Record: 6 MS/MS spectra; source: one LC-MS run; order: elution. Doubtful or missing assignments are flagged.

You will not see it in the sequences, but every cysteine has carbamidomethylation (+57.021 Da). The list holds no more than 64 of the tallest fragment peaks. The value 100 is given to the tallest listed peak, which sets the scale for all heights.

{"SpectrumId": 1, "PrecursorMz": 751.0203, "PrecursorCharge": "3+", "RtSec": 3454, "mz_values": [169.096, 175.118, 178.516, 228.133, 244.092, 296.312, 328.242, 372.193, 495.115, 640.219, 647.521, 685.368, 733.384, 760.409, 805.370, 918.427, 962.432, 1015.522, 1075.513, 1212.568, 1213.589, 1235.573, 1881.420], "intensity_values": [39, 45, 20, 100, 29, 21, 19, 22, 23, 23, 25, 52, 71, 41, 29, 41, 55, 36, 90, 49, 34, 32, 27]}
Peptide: GGLVAEDGTTHHGAFDYAYLR picked at isotope +1 - highly likely, 90%
Modified residues: none
Source protein: 1-deoxy-D-xylulose-5-phosphate synthase (dxs, A0A0K2G973)
Ion assignments: 175.118 is y1, 228.133 is b3, 685.368 is y5, 962.432 is y17^2, 1075.513 is y9, 1212.568 is y10

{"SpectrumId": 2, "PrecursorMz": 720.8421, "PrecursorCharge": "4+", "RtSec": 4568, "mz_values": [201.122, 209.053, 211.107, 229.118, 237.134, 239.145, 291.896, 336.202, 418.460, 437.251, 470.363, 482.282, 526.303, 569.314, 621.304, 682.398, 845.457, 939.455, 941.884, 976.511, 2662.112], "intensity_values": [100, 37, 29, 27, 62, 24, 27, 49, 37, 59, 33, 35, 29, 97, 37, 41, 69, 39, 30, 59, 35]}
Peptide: EVASFAASHGPIYGECGGLMYLSHGIR picked at isotope +1 - about even, 60%
Ion assignments: 201.122 is a2, 211.107 is b2-H2O, 229.118 is b2, 482.282 is y4, 569.314 is y5, 682.398 is y6, 845.457 is y7

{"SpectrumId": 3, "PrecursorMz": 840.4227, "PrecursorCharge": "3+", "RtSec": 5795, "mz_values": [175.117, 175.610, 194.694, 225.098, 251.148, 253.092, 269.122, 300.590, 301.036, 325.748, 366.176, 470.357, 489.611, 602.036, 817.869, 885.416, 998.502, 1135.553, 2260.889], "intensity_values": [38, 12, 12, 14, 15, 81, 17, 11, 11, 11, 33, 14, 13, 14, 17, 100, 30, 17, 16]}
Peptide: DHLANATIITFWHIPWPNSER picked at isotope +1 - highly likely, 90%
Modified residues: none
Source protein: Alpha,alpha-trehalose-phosphate synthase (UDP-forming) (NITMOv2_2494, A0A0K2GE99)
Ion assignments: 175.117 is y1, 225.098 is a2, 251.148 is int HL, 253.092 is b2, 366.176 is b3, 885.416 is y7, 998.502 is y8, 1135.553 is y9

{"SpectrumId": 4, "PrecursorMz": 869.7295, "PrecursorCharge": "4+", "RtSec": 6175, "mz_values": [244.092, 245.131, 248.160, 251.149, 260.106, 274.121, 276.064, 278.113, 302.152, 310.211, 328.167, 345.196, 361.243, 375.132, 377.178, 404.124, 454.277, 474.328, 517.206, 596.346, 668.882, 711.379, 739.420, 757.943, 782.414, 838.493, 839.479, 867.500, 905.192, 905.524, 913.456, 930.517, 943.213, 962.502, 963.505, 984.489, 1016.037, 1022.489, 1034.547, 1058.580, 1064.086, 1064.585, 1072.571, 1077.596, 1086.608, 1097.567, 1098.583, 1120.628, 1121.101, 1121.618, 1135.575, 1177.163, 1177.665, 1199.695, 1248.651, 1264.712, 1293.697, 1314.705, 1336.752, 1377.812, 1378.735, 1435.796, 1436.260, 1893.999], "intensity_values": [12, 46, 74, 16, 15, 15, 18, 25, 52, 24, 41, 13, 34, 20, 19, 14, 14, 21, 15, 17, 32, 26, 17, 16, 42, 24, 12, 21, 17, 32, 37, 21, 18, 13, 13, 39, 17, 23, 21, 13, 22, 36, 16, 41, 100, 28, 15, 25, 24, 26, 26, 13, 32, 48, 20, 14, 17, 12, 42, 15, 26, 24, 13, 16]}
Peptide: LMGADCIISGIRPQIAQTIVHLGVNLNDIITK picked at isotope +2 - highly likely, 90%
Modified residues: only the fixed ones
Source protein: Putative RsbT co-antagonist protein rsbRA (NITMOv2_2687, A0A0K2GE18)
Ion assignments: 244.092 is int GAD, 245.131 is b2, 248.160 is y2, 260.106 is int MGA, 302.152 is b3, 361.243 is y3, 375.132 is int MGAD, 404.124 is int GADC, 474.328 is y4, 668.882 is y12^2, 838.493 is y23^3, 867.500 is y24^3, 905.192 is y25^3, 905.524 is y25^3+i, 930.517 is y8, 963.505 is b18^2, 1086.608 is y10, 1199.695 is y11, 1336.752 is y12

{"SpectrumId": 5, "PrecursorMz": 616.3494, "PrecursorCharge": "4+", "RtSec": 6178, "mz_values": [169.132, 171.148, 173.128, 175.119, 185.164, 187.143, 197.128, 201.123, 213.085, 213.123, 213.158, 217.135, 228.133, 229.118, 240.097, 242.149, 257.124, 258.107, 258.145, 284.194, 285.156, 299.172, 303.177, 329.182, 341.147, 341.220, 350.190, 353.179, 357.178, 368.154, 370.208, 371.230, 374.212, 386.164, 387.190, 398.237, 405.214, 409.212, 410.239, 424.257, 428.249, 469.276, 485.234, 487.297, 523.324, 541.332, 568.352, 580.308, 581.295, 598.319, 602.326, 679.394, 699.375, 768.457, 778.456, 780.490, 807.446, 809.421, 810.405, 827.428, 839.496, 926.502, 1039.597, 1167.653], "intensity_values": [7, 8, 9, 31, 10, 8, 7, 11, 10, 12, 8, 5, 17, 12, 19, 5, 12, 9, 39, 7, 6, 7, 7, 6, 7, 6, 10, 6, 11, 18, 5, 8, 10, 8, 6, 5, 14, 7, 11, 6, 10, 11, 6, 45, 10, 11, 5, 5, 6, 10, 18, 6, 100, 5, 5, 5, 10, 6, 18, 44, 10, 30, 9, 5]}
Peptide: SAVLGLLNAVVEQQLVQPDLAQR picked at isotope +1 - almost certain, 99%
Modified residues: none
Source protein: NADH-quinone oxidoreductase (nuoG, A0A0K2G7Z6)
Ion assignments: 175.119 is y1, 185.164 is int VL-CO, 201.123 is int VE-CO, 213.085 is int PD, 213.158 is int VL, 228.133 is int LN, 229.118 is int VE, 240.097 is int EQ-H2O, 242.149 is int QL, 257.124 is int QQ, 258.107 is int EQ, 258.145 is b3, 284.194 is int AVL, 285.156 is int NAV, 299.172 is int LNA, 303.177 is y2, 341.147 is int QPD, 341.220 is int LLN, 350.190 is y6^2, 357.178 is int VEQ, 368.154 is int EQQ-H2O, 370.208 is int QQL, 371.230 is b4, 374.212 is y3, 386.164 is int EQQ, 398.237 is int GLLN, 405.214 is y7-H2O^2, 410.239 is b5-H2O, 428.249 is b5, 469.276 is int QQLV, 485.234 is int VEQQ, 487.297 is y4, 523.324 is b6-H2O, 541.332 is b6, 602.326 is y5, 699.375 is y6, 768.457 is b8, 809.421 is y7-H2O, 810.405 is y7-NH3, 827.428 is y7, 839.496 is b9, 926.502 is y8, 1039.597 is y9, 1167.653 is y10

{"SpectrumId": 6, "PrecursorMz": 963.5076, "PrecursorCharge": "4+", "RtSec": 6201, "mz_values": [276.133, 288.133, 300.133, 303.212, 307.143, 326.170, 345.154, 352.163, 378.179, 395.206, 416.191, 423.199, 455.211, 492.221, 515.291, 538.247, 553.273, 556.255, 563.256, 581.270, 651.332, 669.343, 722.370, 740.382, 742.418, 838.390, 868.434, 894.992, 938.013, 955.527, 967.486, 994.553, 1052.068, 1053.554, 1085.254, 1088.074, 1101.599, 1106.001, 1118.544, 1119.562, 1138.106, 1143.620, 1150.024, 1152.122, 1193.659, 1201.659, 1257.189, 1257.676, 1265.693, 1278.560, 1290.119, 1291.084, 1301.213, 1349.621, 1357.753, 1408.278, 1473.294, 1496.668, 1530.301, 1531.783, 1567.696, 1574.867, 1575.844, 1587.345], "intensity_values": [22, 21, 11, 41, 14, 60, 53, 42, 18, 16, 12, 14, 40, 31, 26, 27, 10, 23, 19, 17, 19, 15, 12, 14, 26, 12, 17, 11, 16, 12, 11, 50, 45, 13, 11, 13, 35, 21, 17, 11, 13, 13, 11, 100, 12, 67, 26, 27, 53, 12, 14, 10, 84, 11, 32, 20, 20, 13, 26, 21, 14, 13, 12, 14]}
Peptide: FGFASAPLDETLAQVTVDLSGRPFLVYNVNLPDRK picked at isotope +1 - almost certain, 99%
Modified residues: none
Source protein: Imidazoleglycerol-phosphate dehydratase (hisB, A0A0K2G8G2)
Ion assignments: 276.133 is int GFA, 303.212 is y2, 326.170 is int PLD, 352.163 is b3, 395.206 is a4, 423.199 is b4, 455.211 is int PLDE, 492.221 is b5-H2O, 515.291 is y4, 553.273 is a6, 563.256 is b6-H2O, 581.270 is b6, 669.343 is int PLDETL, 742.418 is y6, 938.013 is y16^2, 955.527 is y8, 994.553 is y17^2, 1052.068 is y18^2, 1101.599 is y19^2, 1143.620 is y20-NH3^2, 1152.122 is y20^2, 1201.659 is y21^2, 1257.189 is y22-NH3^2, 1265.693 is y22^2, 1301.213 is y23^2, 1357.753 is y24^2, 1408.278 is y25^2, 1530.301 is y27^2, 1574.867 is y13

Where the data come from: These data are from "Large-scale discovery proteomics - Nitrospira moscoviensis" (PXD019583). Sample source (organism): Nitrospira moscoviensis. The sample: run type: fraction series; strain: M-1; genome: NZ_CP011801.1; material: cells; medium: NOB mineral salts medium with nitrite; setting: membrane bioreactor, steady state; extract: soluble protein fraction, high pH reversed-phase fractionated; fraction: high pH fraction 8. The protease used was trypsin. MS instrument: Q Exactive.